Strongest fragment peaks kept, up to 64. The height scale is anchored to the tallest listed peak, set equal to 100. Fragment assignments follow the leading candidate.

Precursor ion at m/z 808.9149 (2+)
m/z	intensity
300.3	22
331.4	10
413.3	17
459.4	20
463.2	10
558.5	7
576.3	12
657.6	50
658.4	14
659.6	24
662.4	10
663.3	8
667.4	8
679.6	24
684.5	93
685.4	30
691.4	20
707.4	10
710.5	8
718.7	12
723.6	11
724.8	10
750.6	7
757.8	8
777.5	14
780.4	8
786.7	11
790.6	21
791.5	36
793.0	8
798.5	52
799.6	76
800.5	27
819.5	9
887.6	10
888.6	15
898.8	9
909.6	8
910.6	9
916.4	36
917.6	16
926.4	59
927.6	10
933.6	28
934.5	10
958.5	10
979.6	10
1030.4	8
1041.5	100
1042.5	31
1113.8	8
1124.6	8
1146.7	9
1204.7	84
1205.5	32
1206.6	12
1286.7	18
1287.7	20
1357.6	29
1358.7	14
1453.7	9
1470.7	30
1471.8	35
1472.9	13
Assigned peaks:
ion	m/z
y3	331.4
y4	459.4
y6	684.5
y7	798.5
y8	926.4
y9	1041.5
y10	1204.7
y11^2	659.6
b3	300.3
b4	413.3
b5	576.3
b6	691.4
b7	819.5
b8	933.6
b9	1030.4
b11	1286.7
b12	1357.6
b13	1470.7
y6-NH3	667.4
y8-NH3	909.6
b5-H2O	558.5
b8-NH3	916.4
b13-NH3	1453.7
precursor-H2O^2	799.6
y6+i	685.4
b8-NH3+i	917.6
y8+i	927.6
b8+i	934.5
y9+i	1042.5
y10+i	1205.5
b12+i	1358.7
ID: LGELYDQNPQQAIK 0.99
Modified residues: none
Formula: C71H113N19O24
Mass error: -3.3 ppm
Share of listed intensity explained: 66%
Backbone bonds with an ion: 11 of 13
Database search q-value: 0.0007
Neutral mass: 1615.815 Da
Order not fixed by the main ion series: L1-E3

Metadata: The study covers Bathymodiolus thermophilus and Bathymodiolus azoricus. The sample: material: gill tissue. The proteins were cleaved with trypsin. The fragment scans are low resolution (about ±0.5 m/z).